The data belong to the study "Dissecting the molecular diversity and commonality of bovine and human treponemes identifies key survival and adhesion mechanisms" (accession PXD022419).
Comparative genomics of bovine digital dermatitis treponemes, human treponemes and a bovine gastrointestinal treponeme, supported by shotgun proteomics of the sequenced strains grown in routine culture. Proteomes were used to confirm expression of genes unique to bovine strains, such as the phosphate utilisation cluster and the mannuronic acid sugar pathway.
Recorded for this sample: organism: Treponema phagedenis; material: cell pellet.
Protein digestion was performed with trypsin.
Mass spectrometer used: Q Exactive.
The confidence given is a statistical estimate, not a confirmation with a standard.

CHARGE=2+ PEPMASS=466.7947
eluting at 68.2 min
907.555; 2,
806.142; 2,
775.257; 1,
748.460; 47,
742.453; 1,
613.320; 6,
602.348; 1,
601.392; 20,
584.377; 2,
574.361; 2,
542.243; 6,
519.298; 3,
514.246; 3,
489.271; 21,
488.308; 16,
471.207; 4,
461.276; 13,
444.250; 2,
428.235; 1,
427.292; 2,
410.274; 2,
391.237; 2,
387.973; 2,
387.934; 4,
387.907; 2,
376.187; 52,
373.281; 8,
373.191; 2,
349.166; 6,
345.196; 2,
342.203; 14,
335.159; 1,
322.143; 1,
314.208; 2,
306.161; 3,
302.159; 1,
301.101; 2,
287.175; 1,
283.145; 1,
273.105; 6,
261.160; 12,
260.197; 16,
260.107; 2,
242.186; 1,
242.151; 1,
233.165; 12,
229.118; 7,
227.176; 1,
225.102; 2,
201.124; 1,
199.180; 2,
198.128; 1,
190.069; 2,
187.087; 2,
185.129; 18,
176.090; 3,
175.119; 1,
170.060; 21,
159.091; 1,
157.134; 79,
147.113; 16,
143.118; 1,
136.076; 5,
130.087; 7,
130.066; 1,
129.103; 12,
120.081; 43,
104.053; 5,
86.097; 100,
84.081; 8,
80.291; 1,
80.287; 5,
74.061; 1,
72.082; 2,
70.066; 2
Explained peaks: 147.113 is y1 +K | 260.197 is y2 +I | 373.281 is y3 +L | 488.308 is y4 +D | 601.392 is y5 +L | 748.460 is y6 +F | 185.129 is b2 +AL | 129.103 is y1-H2O | 130.087 is y1-NH3 | 242.186 is y2-H2O | 157.134 is a2 | 199.180 is LI-CO internal | 201.124 is LD-CO internal | 227.176 is LI internal | 229.118 is LD internal | 233.165 is LF-CO internal | 261.160 is LF internal | 342.203 is LDL internal | 376.187 is FLD internal | 489.271 is LFLD internal | 84.081 is imm K-NH3 | 86.097 is imm L/I | 120.081 is imm F
Top candidate: ALFLDLIK
Posterior probability: 0.99
PTMs: none
Elemental formula: C46H77N9O11
Backbone bonds with an ion: 6 of 7
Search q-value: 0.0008
Order not fixed by the main ion series: A1-L2